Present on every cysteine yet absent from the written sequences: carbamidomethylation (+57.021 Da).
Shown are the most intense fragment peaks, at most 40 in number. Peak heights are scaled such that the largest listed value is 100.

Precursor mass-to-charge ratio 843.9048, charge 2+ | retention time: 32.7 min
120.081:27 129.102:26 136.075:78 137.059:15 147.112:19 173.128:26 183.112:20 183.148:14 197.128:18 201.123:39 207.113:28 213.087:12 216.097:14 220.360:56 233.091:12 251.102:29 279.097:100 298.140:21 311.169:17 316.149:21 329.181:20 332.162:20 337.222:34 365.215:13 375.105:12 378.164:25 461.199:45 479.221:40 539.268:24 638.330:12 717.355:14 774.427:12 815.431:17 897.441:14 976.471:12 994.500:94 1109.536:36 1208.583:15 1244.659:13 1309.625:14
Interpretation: YDVTVDPTGTVNFMK (99%)
Modified residues: none
Elemental formula: C75H115N17O25S
Calculated mass: 1685.7971 Da
Mass error: -1.2 ppm
Protein match: Exported lipase 2 (PF3D7_1001600, Q8IK20)
Taxon: Plasmodium falciparum
Measured neutral mass: 1685.795 Da
Residues the ladder does not order: Y1-D2, T8-T10, N12-M14
Annotation: 120.08 immonium F; 129.10 y1-H2O; 136.08 immonium Y; 147.11 y1; 173.13 internal-VT-CO; 183.11 internal-VT-H2O; 201.12 internal-VT; 213.09 internal-DP; 251.10 a2; 279.10 b2; 298.14 internal-DVT-H2O; 316.15 internal-DVT; 378.16 b3; 461.20 b4-H2O; 479.22 b4; 539.27 y4; 638.33 y5; 897.44 y8; 994.50 y9; 1109.54 y10; 1208.58 y11; 1309.63 y12

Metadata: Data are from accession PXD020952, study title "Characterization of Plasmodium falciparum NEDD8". Source organism: Plasmodium falciparum D10. Sample conditions: strain: D10; material: asexual erythrocytic stage parasites (saponin-isolated); treatment: anti-HA immunoprecipitation; medium: RPMI1640-albumax in human erythrocytes; time: asynchronous culture; extract: anti-HA immunoprecipitate, in-gel trypsin digest. The proteins had been digested by trypsin. Setup: Q Exactive HF, HCD.